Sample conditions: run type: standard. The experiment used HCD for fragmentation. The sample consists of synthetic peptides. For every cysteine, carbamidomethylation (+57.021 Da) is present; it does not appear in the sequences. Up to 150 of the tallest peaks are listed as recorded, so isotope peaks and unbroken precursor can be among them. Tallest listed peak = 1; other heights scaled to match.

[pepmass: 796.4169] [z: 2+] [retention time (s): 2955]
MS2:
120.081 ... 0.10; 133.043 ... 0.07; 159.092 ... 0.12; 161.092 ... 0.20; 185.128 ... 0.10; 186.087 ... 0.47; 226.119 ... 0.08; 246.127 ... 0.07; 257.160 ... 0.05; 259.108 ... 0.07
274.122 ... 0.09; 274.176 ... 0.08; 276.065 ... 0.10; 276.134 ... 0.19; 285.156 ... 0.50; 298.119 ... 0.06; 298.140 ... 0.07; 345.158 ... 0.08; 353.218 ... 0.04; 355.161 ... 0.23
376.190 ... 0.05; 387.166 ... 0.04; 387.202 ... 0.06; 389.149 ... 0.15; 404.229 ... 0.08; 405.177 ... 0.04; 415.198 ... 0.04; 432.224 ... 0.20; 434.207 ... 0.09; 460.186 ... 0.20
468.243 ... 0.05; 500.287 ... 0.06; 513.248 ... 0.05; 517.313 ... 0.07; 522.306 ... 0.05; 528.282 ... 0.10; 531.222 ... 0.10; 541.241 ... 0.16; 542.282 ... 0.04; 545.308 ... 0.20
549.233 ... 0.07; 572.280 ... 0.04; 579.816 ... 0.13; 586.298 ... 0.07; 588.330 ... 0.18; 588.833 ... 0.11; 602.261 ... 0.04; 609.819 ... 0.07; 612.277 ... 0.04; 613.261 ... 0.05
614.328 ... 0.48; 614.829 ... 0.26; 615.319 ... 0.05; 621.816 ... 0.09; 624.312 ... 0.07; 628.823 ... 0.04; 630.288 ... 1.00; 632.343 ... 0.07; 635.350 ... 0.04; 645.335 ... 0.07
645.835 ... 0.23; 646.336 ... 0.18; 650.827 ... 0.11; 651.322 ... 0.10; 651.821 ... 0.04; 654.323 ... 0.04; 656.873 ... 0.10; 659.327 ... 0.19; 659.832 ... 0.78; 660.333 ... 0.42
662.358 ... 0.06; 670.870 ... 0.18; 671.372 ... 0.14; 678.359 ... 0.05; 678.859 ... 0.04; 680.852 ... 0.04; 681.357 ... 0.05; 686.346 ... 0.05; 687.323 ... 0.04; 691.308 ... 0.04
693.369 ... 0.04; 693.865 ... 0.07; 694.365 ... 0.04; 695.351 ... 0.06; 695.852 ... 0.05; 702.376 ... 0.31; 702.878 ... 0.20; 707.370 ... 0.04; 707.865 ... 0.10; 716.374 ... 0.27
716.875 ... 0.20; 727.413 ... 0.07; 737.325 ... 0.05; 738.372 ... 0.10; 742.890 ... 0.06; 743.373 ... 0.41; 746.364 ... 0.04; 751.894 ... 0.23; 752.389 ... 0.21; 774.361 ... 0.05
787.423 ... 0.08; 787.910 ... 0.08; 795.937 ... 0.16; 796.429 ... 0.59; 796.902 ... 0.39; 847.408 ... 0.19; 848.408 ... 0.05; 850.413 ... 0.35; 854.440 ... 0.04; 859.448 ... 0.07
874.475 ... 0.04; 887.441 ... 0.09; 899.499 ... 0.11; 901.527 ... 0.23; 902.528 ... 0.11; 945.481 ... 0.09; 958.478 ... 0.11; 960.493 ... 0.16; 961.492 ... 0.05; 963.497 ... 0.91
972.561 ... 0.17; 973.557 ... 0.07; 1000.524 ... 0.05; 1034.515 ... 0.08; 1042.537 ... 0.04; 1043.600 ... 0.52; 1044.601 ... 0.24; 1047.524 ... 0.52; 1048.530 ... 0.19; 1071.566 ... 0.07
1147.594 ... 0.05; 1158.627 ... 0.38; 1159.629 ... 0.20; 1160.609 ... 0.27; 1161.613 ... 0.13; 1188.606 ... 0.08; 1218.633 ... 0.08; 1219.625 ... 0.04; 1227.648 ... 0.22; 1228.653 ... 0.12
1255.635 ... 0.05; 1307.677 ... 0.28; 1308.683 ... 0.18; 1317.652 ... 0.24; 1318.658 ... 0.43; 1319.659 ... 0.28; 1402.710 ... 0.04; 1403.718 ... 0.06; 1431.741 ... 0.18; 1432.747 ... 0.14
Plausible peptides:
- ANVFLSLRAADCLAA (prob. 99%)
Mods: only the fixed ones; Monoisotopic mass: 1590.8188 Da; Mass error: +0.3 ppm; Share of listed intensity explained: 56%; Backbone bonds with an ion: 13 of 14; Order taken from the database: A1-N2
Identified fragments:
120.081: F immonium
133.043: C(cam) immonium
161.092: y2
185.128: internal-LA
186.087: b2
246.127: internal-CL-CO
257.160: a3
274.122: internal-CL
274.176: y3
276.065: internal-DC
285.156: b3
345.158: internal-CLA
389.149: internal-DCL
404.229: a4
415.198: b4-NH3
432.224: b4
434.207: y4
460.186: internal-ADCL
517.313: a5
522.306: b10^2+
528.282: b5-NH3
531.222: y5-H2O
545.308: b5
549.233: y5
579.816: b11^2+
602.261: y6-H2O
614.328: b6-H2O
615.319: b6-NH3
632.343: b6
645.335: y12-H2O^2+
645.835: y12-NH3^2+
646.336: y12-NH3^2+ isotope
650.827: b12-H2O^2+
659.832: b12^2+
660.333: b12^2+ isotope
691.308: y7
707.370: b13-H2O^2+
707.865: b13-NH3^2+
716.374: b13^2+
716.875: b13^2+ isotope
727.413: b7-H2O
742.890: b14-H2O^2+
743.373: b14-NH3^2+
751.894: b14^2+
752.389: b14^2+ isotope
787.910: precursor-NH3^2+
847.408: y8
848.408: y8 isotope
901.527: b8
902.528: b8 isotope
960.493: y9
961.492: y9 isotope
972.561: b9
973.557: b9 isotope
1043.600: b10
1044.601: b10 isotope
1047.524: y10
1048.530: y10 isotope
1158.627: b11
1159.629: b11 isotope
1160.609: y11
1161.613: y11 isotope
1307.677: y12
1308.683: y12 isotope
1318.658: b12
1319.659: b12 isotope
1431.741: b13
1432.747: b13 isotope